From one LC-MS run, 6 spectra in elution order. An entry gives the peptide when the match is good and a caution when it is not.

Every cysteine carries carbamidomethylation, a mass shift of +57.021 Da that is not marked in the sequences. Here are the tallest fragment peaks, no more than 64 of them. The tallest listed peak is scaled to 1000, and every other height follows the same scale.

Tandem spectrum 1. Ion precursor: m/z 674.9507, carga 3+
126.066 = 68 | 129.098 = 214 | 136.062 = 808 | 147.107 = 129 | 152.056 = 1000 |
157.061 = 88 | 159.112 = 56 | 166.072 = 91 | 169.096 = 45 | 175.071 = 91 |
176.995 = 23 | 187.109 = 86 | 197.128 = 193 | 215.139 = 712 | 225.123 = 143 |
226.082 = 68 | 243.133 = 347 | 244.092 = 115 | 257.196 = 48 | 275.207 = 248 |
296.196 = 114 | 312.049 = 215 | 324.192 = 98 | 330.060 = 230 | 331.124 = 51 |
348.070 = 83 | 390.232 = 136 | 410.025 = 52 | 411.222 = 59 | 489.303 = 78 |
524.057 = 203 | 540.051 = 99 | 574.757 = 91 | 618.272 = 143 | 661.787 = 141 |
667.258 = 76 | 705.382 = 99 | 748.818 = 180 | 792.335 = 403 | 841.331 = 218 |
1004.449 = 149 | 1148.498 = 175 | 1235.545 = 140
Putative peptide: ELVSSSSSGSDS[+79.9663]DSEVDKK
Probability correct: 0.60
Alternatives: ELVSSSSSGS[+79.9663]DSDSEVDKK (confidence 0.35)
The doubt is over which residue is modified.
Protein match: Activated RNA polymerase II transcriptional coactivator p15 (SUB1, P53999) | Measured neutral mass: 2021.830 Da
Annotation, taking the likeliest candidate: {"275.207": "y2 +KK", "390.232": "y3 +D", "489.303": "y4 +V", "705.382": "y6 +SE", "667.258": "y12++", "841.331": "y16++", "243.133": "b2 +EL", "257.196": "y2-H2O", "187.109": "y3-NH3++", "1004.449": "y9-H3PO4", "1148.498": "y11-H3PO4", "574.757": "y11-H3PO4++", "1235.545": "y12-H3PO4", "618.272": "y12-H3PO4++", "661.787": "y13-H3PO4++", "748.818": "y15-H3PO4++", "792.335": "y16-H3PO4++", "225.123": "b2-H2O", "324.192": "b3-H2O", "411.222": "b4-H2O", "215.139": "a2", "157.061": "int(SS-H2O)", "175.071": "int(SS)"}

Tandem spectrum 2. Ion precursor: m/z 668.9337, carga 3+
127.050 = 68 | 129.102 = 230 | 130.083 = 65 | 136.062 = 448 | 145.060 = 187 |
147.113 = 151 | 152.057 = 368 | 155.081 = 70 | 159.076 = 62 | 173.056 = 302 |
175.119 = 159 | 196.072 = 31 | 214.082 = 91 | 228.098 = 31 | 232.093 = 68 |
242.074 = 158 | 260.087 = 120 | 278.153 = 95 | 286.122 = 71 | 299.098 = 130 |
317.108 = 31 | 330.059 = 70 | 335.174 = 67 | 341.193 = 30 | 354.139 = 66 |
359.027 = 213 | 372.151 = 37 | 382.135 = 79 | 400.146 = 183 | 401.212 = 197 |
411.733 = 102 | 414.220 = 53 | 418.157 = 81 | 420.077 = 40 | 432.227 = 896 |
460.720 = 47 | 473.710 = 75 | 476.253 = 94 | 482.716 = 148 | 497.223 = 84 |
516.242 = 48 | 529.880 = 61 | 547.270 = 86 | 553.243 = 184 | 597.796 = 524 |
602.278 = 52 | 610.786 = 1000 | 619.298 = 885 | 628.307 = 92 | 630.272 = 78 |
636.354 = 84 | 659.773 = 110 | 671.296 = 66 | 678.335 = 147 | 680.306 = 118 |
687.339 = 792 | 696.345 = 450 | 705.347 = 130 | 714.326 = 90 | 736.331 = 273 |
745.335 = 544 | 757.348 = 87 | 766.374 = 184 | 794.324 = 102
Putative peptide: DGSGTPSRHS[+79.9663]LSGSS[+79.9663]PGMK
Probability correct: 0.30
Alternatives: DGSGTPSRHS[+79.9663]LS[+79.9663]GSSPGMK (confidence 0.30); DGSGTPSRHSLS[+79.9663]GSS[+79.9663]PGMK (confidence 0.10); DGSGTPSRHS[+79.9663]LSGS[+79.9663]SPGMK (confidence 0.10)
The doubt is over which residue is modified.
Protein match: Serine/arginine repetitive matrix protein 2 (SRRM2, Q9UQ35) | Measured neutral mass: 2003.779 Da
Annotation, taking the likeliest candidate: {"147.113": "y1 +K", "278.153": "y2 +M", "335.174": "y3 +G", "432.227": "y4 +P", "794.324": "y14++", "173.056": "b2 +DG", "260.087": "b3 +S", "317.108": "b4 +G", "418.157": "b5 +T", "129.102": "y1-H2O", "414.220": "y4-H2O", "745.335": "y14-H3PO4++", "242.074": "b3-H2O", "299.098": "b4-H2O", "400.146": "b5-H2O", "482.716": "b10-H3PO4++", "145.060": "a2", "232.093": "a3", "286.122": "int(PGM)", "341.193": "int(PSR)"}

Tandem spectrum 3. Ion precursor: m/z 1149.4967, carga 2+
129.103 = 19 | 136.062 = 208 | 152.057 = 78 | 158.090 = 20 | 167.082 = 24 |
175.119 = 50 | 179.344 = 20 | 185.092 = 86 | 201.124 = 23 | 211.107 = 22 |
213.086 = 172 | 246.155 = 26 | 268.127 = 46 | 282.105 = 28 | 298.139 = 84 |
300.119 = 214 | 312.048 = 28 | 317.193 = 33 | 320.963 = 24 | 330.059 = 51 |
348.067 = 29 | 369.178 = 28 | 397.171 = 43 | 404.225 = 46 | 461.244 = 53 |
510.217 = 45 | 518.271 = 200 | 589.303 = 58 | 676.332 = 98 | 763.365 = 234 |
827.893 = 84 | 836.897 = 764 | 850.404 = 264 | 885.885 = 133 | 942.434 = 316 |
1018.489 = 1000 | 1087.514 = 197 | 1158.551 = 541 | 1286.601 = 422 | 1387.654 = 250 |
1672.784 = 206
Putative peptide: EVSPDPSTTGAAS[+79.9663]PASSSAGGSAAR
Probability correct: 0.99
Mods: phosphorylation on S13 | Chemical formula: C88H145N28O42P | Calculated mass: 2296.9809 Da | Backbone bonds with an ion: 12 of 24 | Protein match: Endothelial transcription factor GATA-2 (GATA2, P23769) | Measured neutral mass: 2296.979 Da
Annotation: {"175.119": "y1 +R", "246.155": "y2 +A", "317.193": "y3 +A", "404.225": "y4 +S", "461.244": "y5 +G", "518.271": "y6 +G", "589.303": "y7 +A", "676.332": "y8 +S", "763.365": "y9 +S", "850.404": "y10 +S", "1018.489": "y12 +PA", "885.885": "y20++", "158.090": "y1-NH3", "1087.514": "y13-H3PO4", "1158.551": "y14-H3PO4", "1286.601": "y16-H3PO4", "1387.654": "y17-H3PO4", "1672.784": "y20-H3PO4", "836.897": "y20-H3PO4++", "211.107": "b2-H2O", "298.139": "b3-H2O", "510.217": "b5-H2O", "201.124": "a2", "167.082": "int(SP-H2O)", "185.092": "int(SP)", "213.086": "int(PD)", "282.105": "int(SPD-H2O)", "300.119": "int(SPD)", "397.171": "int(SPDP)"}

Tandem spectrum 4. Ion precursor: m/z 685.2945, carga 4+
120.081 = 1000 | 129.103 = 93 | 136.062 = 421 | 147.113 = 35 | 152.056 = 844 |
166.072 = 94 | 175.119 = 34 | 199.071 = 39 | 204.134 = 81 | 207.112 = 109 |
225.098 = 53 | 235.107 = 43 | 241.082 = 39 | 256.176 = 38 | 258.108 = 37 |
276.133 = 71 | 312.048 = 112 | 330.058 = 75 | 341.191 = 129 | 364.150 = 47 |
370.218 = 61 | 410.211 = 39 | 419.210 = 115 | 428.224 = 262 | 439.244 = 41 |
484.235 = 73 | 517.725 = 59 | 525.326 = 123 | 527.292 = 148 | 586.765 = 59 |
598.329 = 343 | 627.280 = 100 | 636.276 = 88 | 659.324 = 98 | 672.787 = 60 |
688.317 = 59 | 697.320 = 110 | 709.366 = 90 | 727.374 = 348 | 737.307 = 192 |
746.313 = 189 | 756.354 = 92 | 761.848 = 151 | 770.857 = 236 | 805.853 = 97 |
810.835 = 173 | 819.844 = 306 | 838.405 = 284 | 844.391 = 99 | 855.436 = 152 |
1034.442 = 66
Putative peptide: RVNS[+79.9663]NGKES[+79.9663]PGSSEFFQEAVSHGK
Probability correct: 0.95
Mods: phosphorylation on S4 and phosphorylation on S9 | Chemical formula: C109H170N34O45P2 | Calculated mass: 2737.1535 Da | Backbone bonds with an ion: 10 of 23 | Protein match: Mesoderm induction early response protein 1 (MIER1, Q8N108) | Measured neutral mass: 2737.149 Da
Annotation: {"147.113": "y1 +K", "204.134": "y2 +G", "341.191": "y3 +H", "428.224": "y4 +S", "527.292": "y5 +V", "598.329": "y6 +A", "727.374": "y7 +E", "855.436": "y8 +Q", "256.176": "b2 +RV", "370.218": "b3 +N", "129.103": "y1-H2O", "410.211": "y4-H2O", "709.366": "y7-H2O", "838.405": "y8-NH3", "419.210": "y8-H2O++", "120.081": "b2-NH3++", "439.244": "b4-H3PO4", "1034.442": "b9-H3PO4", "517.725": "b9-H3PO4++", "746.313": "b14-H3PO4++", "819.844": "b15-H3PO4++", "225.098": "int(SH)", "258.108": "int(QE)", "276.133": "int(FQ)", "364.150": "int(SEF)"}

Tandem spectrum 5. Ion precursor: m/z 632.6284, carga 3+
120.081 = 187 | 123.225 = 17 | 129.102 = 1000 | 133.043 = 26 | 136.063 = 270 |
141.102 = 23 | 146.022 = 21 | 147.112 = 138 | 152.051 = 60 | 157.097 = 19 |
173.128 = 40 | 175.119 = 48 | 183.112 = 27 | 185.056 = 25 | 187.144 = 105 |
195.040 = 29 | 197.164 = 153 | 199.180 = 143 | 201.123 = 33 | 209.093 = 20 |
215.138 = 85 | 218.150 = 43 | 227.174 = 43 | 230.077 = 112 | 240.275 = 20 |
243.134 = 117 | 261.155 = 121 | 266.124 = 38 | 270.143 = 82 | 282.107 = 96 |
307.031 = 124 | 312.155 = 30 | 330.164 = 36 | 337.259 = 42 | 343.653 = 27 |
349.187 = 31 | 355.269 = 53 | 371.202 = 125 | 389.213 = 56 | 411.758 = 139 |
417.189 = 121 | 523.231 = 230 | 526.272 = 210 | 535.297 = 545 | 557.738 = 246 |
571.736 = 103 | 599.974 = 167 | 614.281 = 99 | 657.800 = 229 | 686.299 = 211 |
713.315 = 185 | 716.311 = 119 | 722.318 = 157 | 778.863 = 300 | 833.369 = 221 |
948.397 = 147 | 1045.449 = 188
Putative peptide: KLIESLS[+79.9663]PDFCHQNK
Probability correct: 0.99
Mods: phosphorylation on S7 | Chemical formula: C79H127N22O28PS | Calculated mass: 1894.8648 Da | Backbone bonds with an ion: 9 of 14 | Protein match: WD repeat and coiled-coil-containing protein (WDCP, Q9H6R7) | Measured neutral mass: 1894.863 Da
Annotation: {"147.112": "y1 +K", "261.155": "y2 +N", "389.213": "y3 +Q", "526.272": "y4 +H", "686.299": "y5 +C", "343.653": "y5++", "833.369": "y6 +F", "417.189": "y6++", "948.397": "y7 +D", "1045.449": "y8 +P", "523.231": "y8++", "355.269": "b3 +KLI", "129.102": "y1-H2O", "371.202": "y3-H2O", "557.738": "y9-H3PO4++", "614.281": "y10-H3PO4++", "657.800": "y11-H3PO4++", "722.318": "y12-H3PO4++", "778.863": "y13-H3PO4++", "337.259": "b3-H2O", "599.974": "precursor-H3PO4+++", "173.128": "int(SL-CO)", "183.112": "int(SL-H2O)", "199.180": "int(LI-CO)", "201.123": "int(SL)", "215.138": "int(IE-CO)", "227.174": "int(LI)", "243.134": "int(IE)", "266.124": "int(HQ)", "312.155": "int(IES-H2O)", "330.164": "int(IES)", "120.081": "immonium F", "133.043": "immonium C(cam)"}

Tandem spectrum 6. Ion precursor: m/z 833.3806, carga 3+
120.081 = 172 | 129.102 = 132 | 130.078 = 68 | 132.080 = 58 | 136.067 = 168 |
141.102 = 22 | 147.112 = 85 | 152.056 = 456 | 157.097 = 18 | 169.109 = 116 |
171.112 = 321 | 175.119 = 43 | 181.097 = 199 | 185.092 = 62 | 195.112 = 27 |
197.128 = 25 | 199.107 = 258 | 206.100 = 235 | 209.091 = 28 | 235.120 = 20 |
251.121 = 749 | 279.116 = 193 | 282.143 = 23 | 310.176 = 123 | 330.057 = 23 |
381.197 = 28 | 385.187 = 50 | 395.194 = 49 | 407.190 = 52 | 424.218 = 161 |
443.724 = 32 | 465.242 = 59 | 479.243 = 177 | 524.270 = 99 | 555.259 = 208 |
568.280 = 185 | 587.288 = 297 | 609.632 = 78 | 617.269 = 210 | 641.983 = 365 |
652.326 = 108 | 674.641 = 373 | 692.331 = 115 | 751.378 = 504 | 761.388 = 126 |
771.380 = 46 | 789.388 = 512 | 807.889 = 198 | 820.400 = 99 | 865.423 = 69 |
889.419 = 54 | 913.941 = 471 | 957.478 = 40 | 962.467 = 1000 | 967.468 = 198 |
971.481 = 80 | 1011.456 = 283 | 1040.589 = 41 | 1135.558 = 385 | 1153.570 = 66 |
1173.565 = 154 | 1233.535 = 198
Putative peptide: MFPTPPSLEQHPAFS[+79.9663]PVMNYK
Probability correct: 0.99
Mods: phosphorylation on S15 | Chemical formula: C112H165N26O33PS2 | Calculated mass: 2497.1211 Da | Backbone bonds with an ion: 8 of 20 | Protein match: Mediator of RNA polymerase II transcription subunit 13-like (MED13L, Q71F56) | Measured neutral mass: 2497.120 Da
Annotation: {"147.112": "y1 +K", "310.176": "y2 +Y", "424.218": "y3 +N", "555.259": "y4 +M", "751.378": "y6 +PV", "1233.535": "y10", "617.269": "y10++", "1011.456": "y17++", "279.116": "b2 +MF", "129.102": "y1-H2O", "407.190": "y3-NH3", "820.400": "y7-H3PO4", "967.468": "y8-H3PO4", "1135.558": "y10-H3PO4", "568.280": "y10-H3PO4++", "865.423": "y15-H3PO4++", "913.941": "y16-H3PO4++", "962.467": "y17-H3PO4++", "251.121": "a2", "157.097": "int(PS-CO)", "171.112": "int(PT-CO)", "181.097": "int(PT-H2O)", "185.092": "int(PS)", "195.112": "int(PP)", "197.128": "int(PV)", "199.107": "int(PT)", "235.120": "int(HP)", "282.143": "int(PPS)", "524.270": "int(PPSLE)", "652.326": "int(PPSLEQ)", "692.331": "int(PSLEQH)", "120.081": "immonium F"}

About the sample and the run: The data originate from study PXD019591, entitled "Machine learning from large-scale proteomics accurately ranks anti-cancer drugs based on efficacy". Sample: Homo sapiens. The sample: material: cancer cell line. Digestion of the proteins employed trypsin. What were the spectra measured on? Q Exactive Plus.